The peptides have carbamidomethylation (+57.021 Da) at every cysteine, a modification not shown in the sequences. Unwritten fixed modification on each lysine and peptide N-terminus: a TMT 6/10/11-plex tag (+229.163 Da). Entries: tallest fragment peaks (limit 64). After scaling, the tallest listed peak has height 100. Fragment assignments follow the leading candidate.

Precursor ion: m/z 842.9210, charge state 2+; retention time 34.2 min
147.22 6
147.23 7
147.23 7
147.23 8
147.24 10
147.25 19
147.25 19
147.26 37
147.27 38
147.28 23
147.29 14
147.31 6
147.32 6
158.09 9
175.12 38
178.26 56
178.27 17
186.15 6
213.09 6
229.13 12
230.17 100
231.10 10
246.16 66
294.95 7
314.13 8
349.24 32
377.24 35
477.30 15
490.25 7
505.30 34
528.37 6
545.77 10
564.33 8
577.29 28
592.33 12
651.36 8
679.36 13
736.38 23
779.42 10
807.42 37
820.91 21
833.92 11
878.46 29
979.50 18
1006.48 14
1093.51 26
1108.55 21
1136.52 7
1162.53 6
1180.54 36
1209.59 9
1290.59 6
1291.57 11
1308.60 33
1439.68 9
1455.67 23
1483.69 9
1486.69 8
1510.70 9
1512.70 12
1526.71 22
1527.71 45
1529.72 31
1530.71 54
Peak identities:
175.12: y1 +R
246.16: y2 +A
577.29: y5 +TTE
1006.48: y10
1093.51: y11 +S
1180.54: y12 +S
1308.60: y13 +Q
377.24: b1 +F
505.30: b2 +Q
592.33: b3 +S
679.36: b4 +S
736.38: b5 +G
807.42: b6 +A
878.46: b7 +A
979.50: b8 +T
1108.55: b9 +E
1209.59: b10 +T
1439.68: b12 +TE
158.09: y1-NH3
229.13: y2-NH3
1162.53: y12-H2O
1290.59: y13-H2O
1291.57: y13-NH3
349.24: a1
477.30: a2
564.33: a3
651.36: a4
779.42: a6
833.92: p-H2O^2
213.09: internal-TE-H2O
231.10: internal-TE
230.17: whole tag
Sequences that fit:
* FQSSGAATETTEAR - very strong
Mods: only the fixed ones
Elemental formula: C67[13C]4H114N19[15N]O27
Share of listed intensity explained: 57%
Cleavages seen: 12 of 13
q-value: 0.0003
Observed mass: 1683.827 Da
Order taken from the database: T11-E12

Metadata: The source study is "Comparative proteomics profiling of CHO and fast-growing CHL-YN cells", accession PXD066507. The specimen is from Cricetulus griseus. Experimental condition: tmt channels: CHO-K1-IgG cells, CHL-YN-IgG cells, lung tissue (triplicates); fraction: 23. The peptides result from digestion with trypsin. Fragmentation was carried out by HCD, with Orbitrap Fusion Lumos as the instrument.